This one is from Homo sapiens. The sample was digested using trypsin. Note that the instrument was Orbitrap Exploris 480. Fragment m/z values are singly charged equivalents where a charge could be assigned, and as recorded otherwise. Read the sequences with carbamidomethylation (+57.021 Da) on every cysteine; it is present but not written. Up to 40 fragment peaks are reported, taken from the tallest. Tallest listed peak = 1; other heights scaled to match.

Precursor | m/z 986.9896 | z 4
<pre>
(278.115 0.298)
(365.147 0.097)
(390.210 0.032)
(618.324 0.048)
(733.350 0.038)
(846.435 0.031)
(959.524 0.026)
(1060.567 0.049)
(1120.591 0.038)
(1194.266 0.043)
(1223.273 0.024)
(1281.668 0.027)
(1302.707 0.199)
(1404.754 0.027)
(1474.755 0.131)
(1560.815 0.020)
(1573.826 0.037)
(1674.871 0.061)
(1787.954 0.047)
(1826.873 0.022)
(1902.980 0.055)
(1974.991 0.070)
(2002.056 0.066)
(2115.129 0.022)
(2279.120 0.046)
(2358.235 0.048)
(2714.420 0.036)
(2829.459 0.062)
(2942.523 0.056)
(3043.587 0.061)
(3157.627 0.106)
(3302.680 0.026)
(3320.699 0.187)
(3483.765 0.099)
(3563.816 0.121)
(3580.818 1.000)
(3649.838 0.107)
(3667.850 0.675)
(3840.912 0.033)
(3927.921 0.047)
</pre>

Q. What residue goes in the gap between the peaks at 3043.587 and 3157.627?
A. Observed 114.040, residue mass 114.043, matched to asparagine (N).

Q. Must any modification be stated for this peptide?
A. Yes - deamidation on N23.

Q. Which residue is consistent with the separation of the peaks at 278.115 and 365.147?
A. The interval measures 87.032 and matches serine (S), residue mass 87.032.

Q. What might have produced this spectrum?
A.
  NYSPYYNTIDDLKDQIVDLTVGN[Deamidated]NKTLLDIDNTR (0.90)
  NYSPYYNTIDDLKDQIVDLTVGNN[Deamidated]KTLLDIDNTR (0.10)

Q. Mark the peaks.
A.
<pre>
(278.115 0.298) [b2]
(365.147 0.097) [b3]
(390.210 0.032) [y3]
(618.324 0.048) [y5]
(733.350 0.038) [y6]
(846.435 0.031) [y7]
(959.524 0.026) [y8]
(1060.567 0.049) [y9]
(1120.591 0.038) [unassigned]
(1194.266 0.043) [y31^3+]
(1223.273 0.024) [unassigned]
(1281.668 0.027) [unassigned]
(1302.707 0.199) [y11]
(1404.754 0.027) [unassigned]
(1474.755 0.131) [y13]
(1560.815 0.020) [unassigned]
(1573.826 0.037) [y14]
(1674.871 0.061) [y15]
(1787.954 0.047) [y16]
(1826.873 0.022) [b32-NH3^2+]
(1902.980 0.055) [y17]
(1974.991 0.070) [unassigned]
(2002.056 0.066) [y18]
(2115.129 0.022) [y19]
(2279.120 0.046) [unassigned]
(2358.235 0.048) [y21]
(2714.420 0.036) [y24]
(2829.459 0.062) [y25]
(2942.523 0.056) [y26]
(3043.587 0.061) [y27]
(3157.627 0.106) [y28]
(3302.680 0.026) [y29-H2O]
(3320.699 0.187) [y29]
(3483.765 0.099) [y30]
(3563.816 0.121) [y31-NH3]
(3580.818 1.000) [y31]
(3649.838 0.107) [y32-H2O]
(3667.850 0.675) [y32]
(3840.912 0.033) [unassigned]
(3927.921 0.047) [unassigned]
</pre>

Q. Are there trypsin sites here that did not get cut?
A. The missed-cleavage count is 2, with no cut after K13 and K25.

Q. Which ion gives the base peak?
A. The identity of the m/z 3580.818 peak is y31: the last 31 residues (PYYNTIDDLKDQIVDLTVGNNKTLLDIDNTR), charge 1+.